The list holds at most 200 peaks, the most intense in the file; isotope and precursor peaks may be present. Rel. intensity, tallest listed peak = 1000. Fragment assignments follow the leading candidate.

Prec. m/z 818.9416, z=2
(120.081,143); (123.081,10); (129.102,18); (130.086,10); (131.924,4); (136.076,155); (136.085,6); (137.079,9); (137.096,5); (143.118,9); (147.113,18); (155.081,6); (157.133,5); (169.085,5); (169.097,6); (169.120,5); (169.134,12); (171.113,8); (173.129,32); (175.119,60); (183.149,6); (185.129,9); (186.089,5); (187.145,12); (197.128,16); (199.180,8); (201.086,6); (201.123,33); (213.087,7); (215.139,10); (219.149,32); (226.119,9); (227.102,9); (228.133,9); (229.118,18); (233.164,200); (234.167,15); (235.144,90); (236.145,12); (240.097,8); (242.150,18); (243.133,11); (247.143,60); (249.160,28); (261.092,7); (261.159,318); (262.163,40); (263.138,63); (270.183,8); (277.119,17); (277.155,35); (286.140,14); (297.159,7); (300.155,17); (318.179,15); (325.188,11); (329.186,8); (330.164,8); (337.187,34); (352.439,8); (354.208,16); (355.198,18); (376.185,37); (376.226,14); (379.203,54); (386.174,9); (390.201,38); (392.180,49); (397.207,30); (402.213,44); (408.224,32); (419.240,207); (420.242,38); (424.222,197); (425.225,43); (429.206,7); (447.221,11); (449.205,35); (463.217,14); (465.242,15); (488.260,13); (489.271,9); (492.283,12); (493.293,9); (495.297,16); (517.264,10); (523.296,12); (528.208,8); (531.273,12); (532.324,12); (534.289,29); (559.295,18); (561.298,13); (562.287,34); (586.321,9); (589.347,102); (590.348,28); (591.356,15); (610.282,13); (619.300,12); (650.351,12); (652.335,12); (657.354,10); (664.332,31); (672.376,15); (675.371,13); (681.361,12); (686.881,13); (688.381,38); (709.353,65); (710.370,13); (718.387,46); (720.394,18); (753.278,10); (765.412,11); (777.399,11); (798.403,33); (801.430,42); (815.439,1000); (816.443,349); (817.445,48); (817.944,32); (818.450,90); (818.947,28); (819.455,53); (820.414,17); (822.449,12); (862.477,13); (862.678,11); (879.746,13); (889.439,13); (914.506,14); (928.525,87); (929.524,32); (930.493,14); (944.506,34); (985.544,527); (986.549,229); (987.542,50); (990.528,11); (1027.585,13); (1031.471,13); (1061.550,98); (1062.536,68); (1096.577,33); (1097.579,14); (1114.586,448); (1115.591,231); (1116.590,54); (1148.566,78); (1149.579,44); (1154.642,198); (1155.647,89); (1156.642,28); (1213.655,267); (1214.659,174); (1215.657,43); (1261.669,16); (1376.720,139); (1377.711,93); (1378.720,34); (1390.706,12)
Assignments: immonium F at 120.081; immonium Y at 136.076; immonium Y+i at 137.079; int(GL-CO) at 143.118; int(GL) at 171.113; y1 at 175.119; int(VE-CO) at 201.123; int(PE) at 227.102; int(VE) at 229.118; a2 at 233.164; a2+i at 234.167; int(YV-CO) at 235.144; int(YV-CO)+i at 236.145; int(LY-CO) at 249.160; b2 at 261.159; b2+i at 262.163; int(YV) at 263.138; int(LY) at 277.155; int(VEG) at 286.140; int(EGL) at 300.155; int(LYV) at 376.226; int(YVE) at 392.180; int(EGLP) at 397.207; y3-NH3 at 402.213; y7^2 at 408.224; y3 at 419.240; y3+i at 420.242; b3 at 424.222; b3+i at 425.225; int(YVEG) at 449.205; a4 at 495.297; b4 at 523.296; y4 at 532.324; y5 at 589.347; y5+i at 590.348; y5+2i at 591.356; b5 at 652.335; a6 at 681.361; b6 at 709.353; y6 at 718.387; y7 at 815.439; y7+i at 816.443; y7+2i at 817.445; y8 at 928.525; y8+i at 929.524; y9 at 985.544; y9+i at 986.549; y10-H2O at 1096.577; y10-H2O+i at 1097.579; y10 at 1114.586; y10+i at 1115.591; y10+2i at 1116.590; y11 at 1213.655; y11+i at 1214.659; y11+2i at 1215.657; y12 at 1376.720
Putative peptide: FLYVEGLPEGIPFR
Probability correct: 99%
Theoretical neutral mass: 1635.8661 Da
Mass error: +1.6 ppm
Cleavages seen: 11 of 13
Protein match: General transcription factor II-I (GTF2I, P78347)
Protein positions: 606-619
Taxon: Homo sapiens
Residues whose order the peaks leave open: F1-L2, P12-F13

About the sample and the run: Organism of origin: Homo sapiens. Fragmentation type: HCD.